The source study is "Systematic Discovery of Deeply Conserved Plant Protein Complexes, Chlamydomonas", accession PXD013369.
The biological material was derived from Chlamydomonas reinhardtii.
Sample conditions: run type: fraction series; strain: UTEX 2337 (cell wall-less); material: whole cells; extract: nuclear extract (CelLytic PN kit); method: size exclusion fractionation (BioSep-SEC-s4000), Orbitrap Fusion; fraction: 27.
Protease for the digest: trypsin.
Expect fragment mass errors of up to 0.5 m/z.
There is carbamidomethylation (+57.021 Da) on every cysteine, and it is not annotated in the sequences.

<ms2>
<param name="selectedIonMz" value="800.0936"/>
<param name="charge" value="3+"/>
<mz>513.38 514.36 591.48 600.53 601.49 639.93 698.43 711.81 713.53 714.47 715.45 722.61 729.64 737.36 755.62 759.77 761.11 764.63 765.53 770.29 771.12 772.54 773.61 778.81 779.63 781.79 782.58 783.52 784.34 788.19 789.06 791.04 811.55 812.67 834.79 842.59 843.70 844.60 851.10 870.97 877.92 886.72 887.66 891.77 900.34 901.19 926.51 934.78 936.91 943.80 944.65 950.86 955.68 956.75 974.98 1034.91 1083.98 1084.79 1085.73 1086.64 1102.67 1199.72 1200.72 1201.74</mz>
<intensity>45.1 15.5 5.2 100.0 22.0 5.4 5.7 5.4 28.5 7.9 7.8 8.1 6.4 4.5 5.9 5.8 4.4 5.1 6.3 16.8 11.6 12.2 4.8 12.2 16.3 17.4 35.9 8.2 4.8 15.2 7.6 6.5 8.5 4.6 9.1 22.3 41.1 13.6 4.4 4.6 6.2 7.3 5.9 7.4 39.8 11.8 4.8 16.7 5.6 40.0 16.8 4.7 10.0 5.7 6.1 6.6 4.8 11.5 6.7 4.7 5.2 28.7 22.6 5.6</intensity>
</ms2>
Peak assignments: {"513.38": "y5", "713.53": "y7 +LS", "842.59": "y8 +E", "955.68": "y9 +L", "1102.67": "y10 +F", "851.10": "y16 2+", "698.43": "b6", "811.55": "b7 +L", "926.51": "b8 +D", "722.61": "b13 2+", "778.81": "b14 2+ +L", "843.70": "b15 2+ +E", "900.34": "b16 2+ +L", "943.80": "b17 2+ +S", "934.78": "b17-H2O 2+ or y18-NH3 2+", "1199.72": "b11 or y11", "714.47": "y7 M+1", "812.67": "b7 M+1", "956.75": "y9 M+1"}
Peptide: ERIDALLDEGSPFLELSPLAGR
Assignment confidence: very strong
Matched intensity: 40%; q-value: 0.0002; Protein's organism: Chlamydomonas reinhardtii; Measured neutral mass: 2397.259 Da